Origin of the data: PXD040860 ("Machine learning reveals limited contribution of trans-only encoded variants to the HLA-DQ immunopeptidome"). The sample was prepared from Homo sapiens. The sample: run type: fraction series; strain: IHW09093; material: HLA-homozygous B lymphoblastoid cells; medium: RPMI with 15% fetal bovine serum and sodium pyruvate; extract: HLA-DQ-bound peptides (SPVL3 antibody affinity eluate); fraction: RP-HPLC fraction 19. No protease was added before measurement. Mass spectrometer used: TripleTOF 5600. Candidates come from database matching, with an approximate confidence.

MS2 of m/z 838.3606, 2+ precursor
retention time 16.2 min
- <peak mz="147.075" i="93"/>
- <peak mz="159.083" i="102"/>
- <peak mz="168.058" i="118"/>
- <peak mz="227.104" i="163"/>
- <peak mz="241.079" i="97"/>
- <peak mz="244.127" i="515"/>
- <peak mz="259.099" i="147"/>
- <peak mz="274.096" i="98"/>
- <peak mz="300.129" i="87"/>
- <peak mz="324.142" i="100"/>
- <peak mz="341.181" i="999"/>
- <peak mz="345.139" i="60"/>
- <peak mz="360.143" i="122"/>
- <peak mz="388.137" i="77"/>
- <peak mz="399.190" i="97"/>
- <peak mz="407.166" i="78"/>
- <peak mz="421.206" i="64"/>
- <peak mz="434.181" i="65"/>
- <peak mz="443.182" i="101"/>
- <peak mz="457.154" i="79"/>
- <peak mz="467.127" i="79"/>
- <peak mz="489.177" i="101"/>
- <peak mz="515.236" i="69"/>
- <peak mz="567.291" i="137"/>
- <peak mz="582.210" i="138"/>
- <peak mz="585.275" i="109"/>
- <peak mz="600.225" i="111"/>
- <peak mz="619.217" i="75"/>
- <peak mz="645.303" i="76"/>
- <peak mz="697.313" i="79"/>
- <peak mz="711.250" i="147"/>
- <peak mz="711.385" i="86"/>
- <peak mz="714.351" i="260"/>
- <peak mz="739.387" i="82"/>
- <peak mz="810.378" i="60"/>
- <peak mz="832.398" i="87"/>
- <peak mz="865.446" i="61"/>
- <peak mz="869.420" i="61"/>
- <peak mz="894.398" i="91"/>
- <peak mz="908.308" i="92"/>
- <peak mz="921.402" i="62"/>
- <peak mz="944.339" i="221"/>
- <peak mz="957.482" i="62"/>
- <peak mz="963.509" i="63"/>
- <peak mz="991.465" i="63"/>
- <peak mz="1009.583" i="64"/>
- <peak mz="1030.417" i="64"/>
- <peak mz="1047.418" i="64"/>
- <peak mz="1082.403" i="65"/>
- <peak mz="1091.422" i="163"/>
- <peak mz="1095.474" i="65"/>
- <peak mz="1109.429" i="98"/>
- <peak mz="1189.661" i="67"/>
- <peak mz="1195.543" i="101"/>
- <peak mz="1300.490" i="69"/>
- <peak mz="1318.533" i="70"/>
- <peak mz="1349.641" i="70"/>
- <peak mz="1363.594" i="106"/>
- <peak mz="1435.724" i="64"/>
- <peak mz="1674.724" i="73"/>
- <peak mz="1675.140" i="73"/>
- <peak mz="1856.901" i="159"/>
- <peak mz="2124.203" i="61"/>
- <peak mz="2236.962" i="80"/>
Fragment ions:
  147.075 y1
  244.127 y2
  341.181 y3
  567.291 y5
  714.351 y6
  259.099 b2
  388.137 b3
  1109.429 b9
  227.104 y2-17
  697.313 y6-17
  810.378 y7-18
  241.079 b2-18
  600.225 b5-18
  944.339 b8-18
  1091.422 b9-18
  1318.533 b11-17
  360.143 a3
  345.139 ETN internal
  421.206 PEPP internal
  489.177 EEET internal
Top candidate: EEEETETNFPEPPQ (secure, 99%)
Formula: C71H102N16O31; Calculated monoisotopic mass: 1674.6897 Da; Matched intensity: 50%; Backbone bonds with an ion: 7 of 13; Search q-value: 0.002; From protein: B-lymphocyte antigen CD20 (MS4A1, P11836); Protein positions: 271-284; Protein's organism: Homo sapiens; Order taken from the database: E4-N8, P10-E11